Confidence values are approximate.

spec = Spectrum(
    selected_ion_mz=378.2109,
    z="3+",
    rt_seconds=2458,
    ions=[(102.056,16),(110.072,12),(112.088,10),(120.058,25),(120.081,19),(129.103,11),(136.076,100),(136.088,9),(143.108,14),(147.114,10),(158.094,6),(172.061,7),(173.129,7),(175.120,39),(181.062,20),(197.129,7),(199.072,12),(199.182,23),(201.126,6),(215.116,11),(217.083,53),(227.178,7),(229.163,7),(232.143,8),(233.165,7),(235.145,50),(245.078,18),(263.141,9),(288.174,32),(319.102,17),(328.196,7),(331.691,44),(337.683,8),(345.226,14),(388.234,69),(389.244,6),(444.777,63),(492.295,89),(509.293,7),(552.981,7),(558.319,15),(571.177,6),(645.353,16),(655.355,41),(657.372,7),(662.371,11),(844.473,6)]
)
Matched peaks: {"y1 +R": 175.120, "y4++ +PFR": 288.174, "y5 +S": 662.371, "y5++": 331.691, "y6++ +L": 388.234, "y7++ +L": 444.777, "y8++ +E": 509.293, "b2 +DE": 245.078, "y1-NH3": 158.094, "y4-NH3": 558.319, "y5-NH3": 645.353, "a2": 217.083, "immonium E": 102.056, "immonium R-NH3": 112.088, "immonium F": 120.081}
Proposed sequence: DELLSPFRR 99%
Monoisotopic mass: 1131.6037 Da
Mass error: +6.4 ppm
Matched intensity: 42%
Bond coverage: 6 of 8
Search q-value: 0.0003
Protein: Altered inheritance of mitochondria protein 19, mitochondrial (AIM19, P40502)
Position in protein: 12-20
Precursor neutral mass: 1131.611 Da
Order taken from the database: P6-R8

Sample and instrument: Source organism: Saccharomyces cerevisiae. Experimental condition: material: mitochondria; genotype: wild type; method: Orbitrap Exploris 480, DDA positive mode. Proteins were subjected to digestion with trypsin. Which fragmentation method? HCD.